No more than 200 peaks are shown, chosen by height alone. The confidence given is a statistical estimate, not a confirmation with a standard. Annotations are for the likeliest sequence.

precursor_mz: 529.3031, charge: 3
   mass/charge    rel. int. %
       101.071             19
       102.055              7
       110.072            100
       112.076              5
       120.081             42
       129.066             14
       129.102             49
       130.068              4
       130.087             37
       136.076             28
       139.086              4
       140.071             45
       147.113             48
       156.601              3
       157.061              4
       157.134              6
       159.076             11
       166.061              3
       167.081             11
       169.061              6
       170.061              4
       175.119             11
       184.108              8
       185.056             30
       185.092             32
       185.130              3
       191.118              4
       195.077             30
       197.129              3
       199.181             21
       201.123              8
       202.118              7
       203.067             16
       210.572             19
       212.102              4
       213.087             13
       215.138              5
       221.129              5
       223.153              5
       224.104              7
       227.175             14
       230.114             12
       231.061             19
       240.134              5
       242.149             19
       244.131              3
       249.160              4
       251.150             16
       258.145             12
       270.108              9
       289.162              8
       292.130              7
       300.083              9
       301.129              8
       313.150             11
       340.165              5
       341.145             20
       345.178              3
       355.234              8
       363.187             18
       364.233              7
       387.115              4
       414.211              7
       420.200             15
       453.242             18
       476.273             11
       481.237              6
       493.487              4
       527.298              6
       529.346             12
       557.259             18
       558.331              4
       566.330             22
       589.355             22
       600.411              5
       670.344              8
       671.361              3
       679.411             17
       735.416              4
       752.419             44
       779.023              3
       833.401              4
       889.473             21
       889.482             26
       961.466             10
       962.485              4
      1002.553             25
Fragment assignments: a1 101.071, immonium E 102.055, immonium H 110.072, int. GA 129.066, y1-H2O 129.102, int. GA iso1 130.068, y1-NH3 130.087, immonium Y 136.076, y1 147.113, int. AL-CO 157.134, int. TG 159.076, int. AL 185.130, int. LL-CO 199.181, int. LS 201.123, a2 202.118, b2-H2O 212.102, b2-NH3 213.087, int. LH-CO 223.153, int. LL 227.175, b2 230.114, int. GAL 242.149, int. LH 251.150, y2-H2O 258.145, b3-NH3 270.108, int. HY 301.129, b4-H2O 340.165, b4-NH3 341.145, y3-H2O 345.178, int. GALL 355.234, y3 363.187, int. LLH 364.233, int. LHY 414.211, b5-H2O 453.242, y4 476.273, int. LLHY 527.298, y9²⁺ 558.331, b6-H2O 566.330, y5 589.355, b7-H2O 679.411, y6 752.419, y7 889.473, y8 1002.553
Ranking: {"QTGALLLHYLLSEK": "secure, 99%"}
Chemical formula: C73H120N18O21 | Monoisotopic mass: 1584.8875 Da | Precursor mass error: -0.0 ppm | Explained intensity: 60% | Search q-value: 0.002 | Organism: Bacillus subtilis | Termini: one end was not made by the enzyme | Residues whose order the peaks leave open: Q1-T2, G3-L5, S12-E13

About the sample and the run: The sample material stems from Bacillus subtilis subsp. subtilis str. 168. Conditions of this sample: strain: 168. Proteins were subjected to digestion with trypsin. Which instrument? Q Exactive.